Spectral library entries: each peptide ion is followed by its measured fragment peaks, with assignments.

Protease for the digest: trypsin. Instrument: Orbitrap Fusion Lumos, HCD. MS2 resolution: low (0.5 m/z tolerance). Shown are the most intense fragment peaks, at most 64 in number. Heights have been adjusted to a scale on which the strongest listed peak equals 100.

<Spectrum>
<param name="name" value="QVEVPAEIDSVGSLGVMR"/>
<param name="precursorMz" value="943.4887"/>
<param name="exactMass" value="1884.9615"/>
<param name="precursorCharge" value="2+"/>
<moz>183.10 199.20 200.14 201.14 210.16 211.10 213.24 228.15 229.08 230.06 258.02 298.22 328.17 339.18 340.25 357.27 358.21 386.17 411.16 431.17 432.29 438.23 439.17 456.25 526.31 658.12 662.46 715.67 716.55 719.37 720.47 759.54 818.52 889.03 903.63 905.56 906.54 912.86 934.74 935.37 1012.73 1013.78 1020.59 1021.60 1022.58 1133.74 1134.56 1210.84 1211.78 1262.65 1263.73 1333.73 1334.80 1356.00 1412.79 1430.82 1431.80 1432.79 1529.75 1530.90 1628.83 1658.93 1659.98 1660.96</moz>
<int>8 3 10 6 5 4 3 10 9 3 3 5 5 11 11 23 5 3 4 3 3 9 4 6 3 3 3 7 4 8 4 3 3 3 3 16 9 7 9 4 3 3 12 3 4 9 9 3 7 4 6 6 4 3 3 100 69 29 9 9 4 8 11 5</int>
<ion>"" "" "a_2+" "" "b_2-H2O+" "" "" "b_2+" "" "" "" "" "" "b_3-H2O+" "" "b_3+" "b_3+ M+1" "" "" "" "" "b_4-H2O+" "" "b_4+" "" "" "y_6+" "" "" "y_7+" "y_7+ M+1" "" "y_8+" "" "" "y_9+" "y_9+ M+1" "" "precursor-H2O++" "" "" "" "y_10+" "y_10+ M+1" "" "y_11+" "" "" "" "y_12+" "" "y_13+" "y_13+ M+1" "" "y_14-H2O+" "y_14+" "y_14+ M+1" "" "y_15+" "y_15+ M+1" "" "y_16+" "" ""</ion>
</Spectrum>
ID confidence: confident, 99%